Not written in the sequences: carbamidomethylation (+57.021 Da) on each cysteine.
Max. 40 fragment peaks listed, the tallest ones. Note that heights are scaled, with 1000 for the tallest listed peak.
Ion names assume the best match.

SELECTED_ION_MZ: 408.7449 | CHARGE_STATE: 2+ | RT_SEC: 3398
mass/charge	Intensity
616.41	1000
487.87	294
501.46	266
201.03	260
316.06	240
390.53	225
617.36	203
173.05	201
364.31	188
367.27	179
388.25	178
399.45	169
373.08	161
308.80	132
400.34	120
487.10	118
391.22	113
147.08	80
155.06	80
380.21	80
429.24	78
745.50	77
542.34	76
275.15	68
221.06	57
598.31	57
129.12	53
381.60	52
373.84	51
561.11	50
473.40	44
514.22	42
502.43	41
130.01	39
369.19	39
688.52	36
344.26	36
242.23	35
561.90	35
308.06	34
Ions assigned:
mz,ion
147.08,y1 +K
275.15,y2 +K
388.25,y3 +L
501.46,y4 +I
380.21,y6 2+ +EE
316.06,b3 +GEE
429.24,b4 +I
542.34,b5 +L
129.12,y1-H2O
514.22,a5
502.43,y4 isotope
Call: GEEILKK (prob. 0.75)
Measured neutral mass: 815.475 Da

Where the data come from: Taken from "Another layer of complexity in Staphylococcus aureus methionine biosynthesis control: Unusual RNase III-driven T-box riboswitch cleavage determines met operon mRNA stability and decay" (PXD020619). Material from Staphylococcus aureus subsp. aureus str. Newman was analysed. Protease for the digest: trypsin. Fragment ions were generated by CID. Low-resolution MS/MS; allow 0.5 m/z on fragment masses.